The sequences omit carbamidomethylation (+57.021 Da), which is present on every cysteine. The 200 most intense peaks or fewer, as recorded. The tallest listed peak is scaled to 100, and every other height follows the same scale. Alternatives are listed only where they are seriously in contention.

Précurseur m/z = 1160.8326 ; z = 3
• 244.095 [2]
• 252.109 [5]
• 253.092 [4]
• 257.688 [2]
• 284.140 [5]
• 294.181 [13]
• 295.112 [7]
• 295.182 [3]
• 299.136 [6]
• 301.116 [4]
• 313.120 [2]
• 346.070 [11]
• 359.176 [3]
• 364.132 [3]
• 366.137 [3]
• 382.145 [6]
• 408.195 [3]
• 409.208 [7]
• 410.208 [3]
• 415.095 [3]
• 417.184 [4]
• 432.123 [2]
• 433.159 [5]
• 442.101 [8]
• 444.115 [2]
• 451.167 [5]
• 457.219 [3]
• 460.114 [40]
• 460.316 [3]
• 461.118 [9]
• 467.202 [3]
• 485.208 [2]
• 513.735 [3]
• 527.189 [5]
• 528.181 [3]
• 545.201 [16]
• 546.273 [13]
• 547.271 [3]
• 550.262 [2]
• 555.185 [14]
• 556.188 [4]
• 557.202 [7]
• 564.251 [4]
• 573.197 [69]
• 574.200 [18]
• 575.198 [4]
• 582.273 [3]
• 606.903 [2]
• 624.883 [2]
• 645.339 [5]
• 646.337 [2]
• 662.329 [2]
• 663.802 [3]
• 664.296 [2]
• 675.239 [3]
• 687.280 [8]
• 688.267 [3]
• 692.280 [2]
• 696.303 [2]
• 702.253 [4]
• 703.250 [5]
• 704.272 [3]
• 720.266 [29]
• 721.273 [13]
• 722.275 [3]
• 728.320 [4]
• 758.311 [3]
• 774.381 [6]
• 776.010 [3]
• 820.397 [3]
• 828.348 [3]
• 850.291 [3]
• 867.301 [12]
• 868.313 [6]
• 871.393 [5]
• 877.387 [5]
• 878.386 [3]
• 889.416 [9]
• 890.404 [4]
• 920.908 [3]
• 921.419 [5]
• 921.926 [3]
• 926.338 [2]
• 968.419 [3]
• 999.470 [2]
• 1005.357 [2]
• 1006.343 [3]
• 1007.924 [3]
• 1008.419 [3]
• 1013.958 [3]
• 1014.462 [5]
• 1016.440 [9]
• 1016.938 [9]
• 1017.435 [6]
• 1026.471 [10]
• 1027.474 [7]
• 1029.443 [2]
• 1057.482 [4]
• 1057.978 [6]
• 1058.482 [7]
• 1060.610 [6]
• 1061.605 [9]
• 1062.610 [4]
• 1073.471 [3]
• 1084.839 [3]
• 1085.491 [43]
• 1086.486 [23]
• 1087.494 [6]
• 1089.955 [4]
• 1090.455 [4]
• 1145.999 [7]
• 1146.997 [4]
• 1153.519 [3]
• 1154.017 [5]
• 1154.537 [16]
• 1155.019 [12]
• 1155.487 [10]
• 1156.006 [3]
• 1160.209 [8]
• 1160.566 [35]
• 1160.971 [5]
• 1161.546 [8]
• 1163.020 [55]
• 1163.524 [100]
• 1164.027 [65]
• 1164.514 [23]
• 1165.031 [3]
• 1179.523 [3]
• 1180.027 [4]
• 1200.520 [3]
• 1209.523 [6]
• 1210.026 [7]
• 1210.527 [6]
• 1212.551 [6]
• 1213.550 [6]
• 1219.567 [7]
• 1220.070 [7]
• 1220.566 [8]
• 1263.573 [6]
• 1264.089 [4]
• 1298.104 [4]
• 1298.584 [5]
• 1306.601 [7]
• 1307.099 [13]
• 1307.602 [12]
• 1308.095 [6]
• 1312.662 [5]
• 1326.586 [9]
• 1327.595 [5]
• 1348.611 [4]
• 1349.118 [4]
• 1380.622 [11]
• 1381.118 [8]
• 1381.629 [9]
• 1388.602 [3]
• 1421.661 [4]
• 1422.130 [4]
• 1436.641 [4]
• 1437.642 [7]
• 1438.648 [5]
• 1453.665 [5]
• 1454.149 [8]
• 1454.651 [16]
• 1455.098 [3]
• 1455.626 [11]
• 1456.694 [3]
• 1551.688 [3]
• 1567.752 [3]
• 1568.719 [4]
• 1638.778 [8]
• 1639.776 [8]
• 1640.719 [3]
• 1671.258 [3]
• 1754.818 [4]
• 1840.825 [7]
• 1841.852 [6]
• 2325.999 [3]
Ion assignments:
m/z 294.181: y2+ +FK
m/z 409.208: y3+ +D
m/z 546.273: y4+ +H
m/z 645.339: y5+ +V
m/z 774.381: y6+ +E
m/z 889.416: y7+ +D
m/z 1026.471: y8+ +H
m/z 513.735: y8++
m/z 1212.551: y9+ +W
m/z 1326.586: y10+ +N
m/z 663.802: y10++
m/z 1454.651: y11+ +Q
m/z 1567.752: y12+ +I
m/z 1638.778: y13+ +A
m/z 877.387: y14++ +D
m/z 1840.825: y15+ +S
m/z 920.908: y15++
m/z 1013.958: y16++ +W
m/z 1057.482: y17++ +S
m/z 2325.999: y19+ +PN[Deamidated]
m/z 1163.524: y19++
m/z 1263.573: y21++ +SI
m/z 1307.099: y22++ +S
m/z 1380.622: y23++ +M[Oxidation]
m/z 1454.149: y24++ +F
m/z 1155.487: b10+
m/z 871.393: y7-H2O+
m/z 1436.641: y11-H2O+
m/z 1437.642: y11-NH3+
m/z 1155.019: y19-NH3++
m/z 1298.104: y22-H2O++
m/z 1298.584: y22-NH3++
m/z 1348.611: y23-CH4SO++
m/z 444.115: b4-NH3+
m/z 557.202: b5-NH3+
m/z 704.272: b6-NH3+
m/z 301.116: int(GEN)
m/z 364.132: int(FM[Oxidation]S-H2O)
m/z 382.145: int(FM[Oxidation]S)
m/z 408.195: int(LFM[Oxidation])
m/z 295.182: y2+ 13C
m/z 410.208: y3+ 13C
m/z 547.271: y4+ 13C
m/z 646.337: y5+ 13C
m/z 1014.462: y16++ 13C
m/z 1027.474: y8+ 13C
m/z 1057.978: y17++ 13C
m/z 1058.482: y17++ 13C2
m/z 1164.027: y19++ 13C
m/z 1213.550: y9+ 13C
m/z 1307.602: y22++ 13C
m/z 1308.095: y22++ 13C2
m/z 1327.595: y10+ 13C
m/z 1349.118: y23-CH4SO++ 13C
m/z 1381.118: y23++ 13C
m/z 1381.629: y23++ 13C2
m/z 1438.648: y11-NH3+ 13C
m/z 1639.776: y13+ 13C
Peptide candidates: {"CGENLFM[Oxidation]SSIPN[Deamidated]SWSDAIQNWHDEVHDFK": 0.80}
Neutral mass: 3479.476 Da

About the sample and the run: Taxon: Equus caballus. Experimental condition: material: seminal plasma. The digest was prepared with trypsin. The measurements used Q Exactive HF as the mass spectrometer and HCD for fragmentation.